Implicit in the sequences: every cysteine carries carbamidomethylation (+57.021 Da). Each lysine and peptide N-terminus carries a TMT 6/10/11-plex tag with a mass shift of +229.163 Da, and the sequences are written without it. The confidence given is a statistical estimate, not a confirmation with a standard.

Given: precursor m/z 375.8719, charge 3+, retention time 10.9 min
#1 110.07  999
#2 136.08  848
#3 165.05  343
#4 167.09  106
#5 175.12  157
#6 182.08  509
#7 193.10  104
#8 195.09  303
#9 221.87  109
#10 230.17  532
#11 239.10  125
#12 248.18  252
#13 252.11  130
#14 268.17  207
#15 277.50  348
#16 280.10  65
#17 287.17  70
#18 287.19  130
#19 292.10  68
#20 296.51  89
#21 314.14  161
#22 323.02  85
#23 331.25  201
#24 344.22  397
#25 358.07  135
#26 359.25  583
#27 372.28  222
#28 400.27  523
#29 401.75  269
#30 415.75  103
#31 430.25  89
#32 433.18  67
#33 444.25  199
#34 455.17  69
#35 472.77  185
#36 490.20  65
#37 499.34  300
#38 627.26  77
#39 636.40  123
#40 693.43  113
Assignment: GIVHGHGGY (0.99)
Theoretical neutral mass: 1124.5930 Da | Precursor mass error: +0.8 ppm | Intensity explained: 62% | Cleavages seen: 8 of 8 | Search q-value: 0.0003 | From protein: Acetate--CoA ligase (acs, A0ABX6NGL9) | Protein positions: 298-306 | Taxon: Oceanidesulfovibrio marinus | Precursor neutral mass: 1124.594 Da | Cleavage: one end was not made by the enzyme | Residues whose order the peaks leave open: none
Explained peaks: imm(H) = 110.07; imm(Y) = 136.08; int(HG-CO) = 167.09; y1 = 182.08; int(HG) = 195.09; intact tag = 230.17; y2 = 239.10; int(GHG) = 252.11; b1 = 287.19; y6 2+ = 314.14; a2 = 372.28; b2 = 400.27; b6 2+ = 415.75; y4 = 433.18; b7 2+ = 444.25; b8 2+ = 472.77; y5 = 490.20; b3 = 499.34; y6 = 627.26; b4 = 636.40; b5 = 693.43

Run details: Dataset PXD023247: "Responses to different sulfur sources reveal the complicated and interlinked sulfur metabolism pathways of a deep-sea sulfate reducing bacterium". The analysed material came from Oceanidesulfovibrio marinus. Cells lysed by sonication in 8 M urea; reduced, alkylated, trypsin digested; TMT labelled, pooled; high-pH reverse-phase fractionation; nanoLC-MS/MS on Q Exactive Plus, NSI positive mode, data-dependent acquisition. The sample was digested using trypsin. Measured on Q Exactive Plus (HCD).